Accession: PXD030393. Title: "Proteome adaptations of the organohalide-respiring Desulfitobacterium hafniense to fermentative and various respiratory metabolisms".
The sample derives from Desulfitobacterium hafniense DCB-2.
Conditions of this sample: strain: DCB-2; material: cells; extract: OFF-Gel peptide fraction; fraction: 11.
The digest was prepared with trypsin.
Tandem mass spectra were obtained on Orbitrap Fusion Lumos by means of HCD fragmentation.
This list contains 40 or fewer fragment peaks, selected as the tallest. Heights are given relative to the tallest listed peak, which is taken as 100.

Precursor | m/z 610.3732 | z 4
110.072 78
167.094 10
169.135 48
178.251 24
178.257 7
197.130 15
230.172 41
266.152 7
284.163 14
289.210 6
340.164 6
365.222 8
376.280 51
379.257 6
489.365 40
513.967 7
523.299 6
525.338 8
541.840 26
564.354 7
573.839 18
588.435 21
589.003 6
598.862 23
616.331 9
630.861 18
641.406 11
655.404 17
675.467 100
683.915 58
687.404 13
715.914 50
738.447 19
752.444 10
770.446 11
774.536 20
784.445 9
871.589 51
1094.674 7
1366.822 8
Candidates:
#1 [TMT6plex]-SM[Oxidation]K[TMT6plex]PLDNLGHPVSVIK[TMT6plex]	fairly confident
#2 [TMT6plex]-SMK[TMT6plex]P[Oxidation]LDNLGHPVSVIK[TMT6plex]	doubtful
Positional isomers that this scan does not fully resolve.
PTMs: a TMT 6/10/11-plex tag on the N-terminus, oxidation on M2, a TMT 6/10/11-plex tag on K3 and a TMT 6/10/11-plex tag on K16
Molecular formula: C101[13C]12H191N24[15N]3O29S
Calculated monoisotopic mass: 2437.4335 Da
Precursor error: +12.4 ppm
Explained intensity: 71%
Backbone bonds with an ion: 10 of 15
From protein: Orn/Lys/Arg decarboxylase major region (Dhaf_0181, B8FZG6)
Precursor neutral mass: 2437.464 Da
Peak assignments (first sequence): y1 at 376.280, y2 at 489.365, y3 at 588.435, y4 at 675.467, y5 at 774.536, y6 at 871.589, b6++ at 573.839, b7++ at 630.861, b8++ at 687.404, b9++ at 715.914, b10++ at 784.445, b10+++ at 523.299, y5-NH3++ at 379.257, y12-NH3++ at 752.444, b9-CH4SO at 1366.822, a1 at 289.210, int. PV-CO at 169.135, int. PV at 197.130, int. PVS-H2O at 266.152, int. PVS at 284.163, imm H at 110.072, cleaved tag at 230.172